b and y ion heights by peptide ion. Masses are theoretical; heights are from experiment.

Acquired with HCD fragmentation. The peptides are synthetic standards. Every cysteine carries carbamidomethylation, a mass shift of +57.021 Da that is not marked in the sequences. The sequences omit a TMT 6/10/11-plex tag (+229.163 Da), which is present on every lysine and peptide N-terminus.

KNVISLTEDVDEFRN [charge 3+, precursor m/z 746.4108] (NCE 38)
133.06:50 y1
289.16:40 y2
294.22:150 b1^2
351.24:559 b2^2
400.77:999 b3^2
436.23:320 y3
457.32:699 b4^2
500.83:879 b5^2
557.37:310 b6^2
565.27:380 y4
607.90:230 b7^2
672.42:160 b8^2
680.30:70 y5
701.47:100 b2
729.93:599 b9^2
779.37:270 y6
800.54:120 b3
836.98:250 b11^2
894.40:140 y7
901.50:90 b12^2
913.62:80 b4
975.04:30 b13^2
1000.66:80 b5
1023.44:90 y8
1124.49:220 y9
1237.57:50 y10
1324.60:210 y11
1437.69:60 y12

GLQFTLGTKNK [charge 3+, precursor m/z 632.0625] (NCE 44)
287.19:909 b1
376.28:559 y1
400.28:729 b2
424.29:90 y3^2
474.82:110 y4^2
490.32:420 y2
503.33:230 y5^2
528.33:999 b3
559.87:130 y6^2
610.39:150 y7^2
675.40:430 b4
683.93:120 y8^2
702.93:60 b9^2
747.96:70 y9^2
759.96:70 b10^2
776.45:460 b5
804.50:60 y10^2
889.53:160 b6
946.56:120 b7
1005.65:230 y5
1047.60:110 b8
1118.73:100 y6
1219.78:80 y7

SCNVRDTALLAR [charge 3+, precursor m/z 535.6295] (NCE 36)
175.12:929 y1
246.16:110 y2
317.20:90 b1
359.24:150 y3
423.73:150 b5^2
458.27:30 y8^2
472.32:200 y4
477.23:180 b2
481.24:310 b6^2
507.81:70 y9^2
531.76:110 b7^2
543.36:240 y5
564.83:40 y10^2
567.28:470 b8^2
591.28:490 b3
623.82:999 b9^2
644.41:400 y6
644.84:70 y11^2
680.37:689 b10^2
690.34:180 b4
715.88:400 b11^2
759.44:430 y7
1133.56:30 b8
1246.64:60 b9

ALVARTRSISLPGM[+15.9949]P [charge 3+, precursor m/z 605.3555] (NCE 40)
116.07:999 y1
263.11:80 y2
301.21:110 b1
320.13:50 y3
370.75:90 b5^2
414.29:160 b2
417.18:90 y4
499.33:270 b7^2
513.36:120 b3
542.84:40 b8^2
599.39:30 b9^2
642.90:300 b10^2
699.44:330 b11^2
747.97:90 b12^2
776.48:779 b13^2
850.00:40 b14^2

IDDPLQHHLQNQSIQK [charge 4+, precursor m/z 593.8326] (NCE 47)
252.67:10 y2^2
343.25:140 b1
376.28:519 y1
458.28:240 b2
476.26:20 b10^3
504.33:529 y2
524.78:100 b7^2
573.31:999 b3
593.31:100 b8^2
617.42:100 y3
649.86:30 b9^2
670.36:130 b4
704.45:60 y4
713.89:10 b10^2
770.91:10 b11^2
783.45:120 b5
911.50:190 b6
1048.56:60 b7

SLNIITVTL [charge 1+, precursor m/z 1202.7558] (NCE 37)
233.15:20 y2
317.20:220 b1
430.29:200 b2
544.33:999 b3
657.41:539 b4
770.50:270 b5
871.55:170 b6
970.61:20 b7

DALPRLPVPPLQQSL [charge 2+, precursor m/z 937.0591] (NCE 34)
132.10:50 y1
219.13:90 y2
345.20:360 b1
347.19:30 y3
416.23:300 b2
496.81:40 b7^2
529.32:410 b3
546.34:170 b8^2
594.87:310 b9^2
643.40:190 b10^2
685.39:70 y6
699.94:260 b11^2
763.97:539 b12^2
782.44:999 y7
828.00:450 b13^2
871.51:200 b14^2
895.56:70 b6
992.61:30 b7
1091.68:559 b8
1188.73:20 b9
1344.80:280 y12
1398.87:100 b11
1457.88:60 y13
1526.93:100 b12
1528.92:120 y14

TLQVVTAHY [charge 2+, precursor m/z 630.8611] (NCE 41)
319.14:230 y2
331.22:130 b1
390.18:30 y3
444.30:240 b2
491.22:10 y4
572.36:999 b3
671.43:699 b4
770.50:290 b5
871.55:170 b6
942.58:30 b7

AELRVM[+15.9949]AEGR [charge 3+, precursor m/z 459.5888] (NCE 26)
175.12:60 y1
232.14:470 y2
290.13:30 y5^2
301.21:40 b1
339.67:40 y6^2
350.22:120 b4^2
361.18:40 y3
399.76:20 b5^2
430.25:759 b2
432.22:130 y4
473.27:20 b6^2
474.26:999 y8^2
508.79:40 b7^2
538.78:20 y9^2
543.33:40 b3
573.31:470 b8^2
579.26:40 y5
601.82:110 b9^2
678.32:40 y6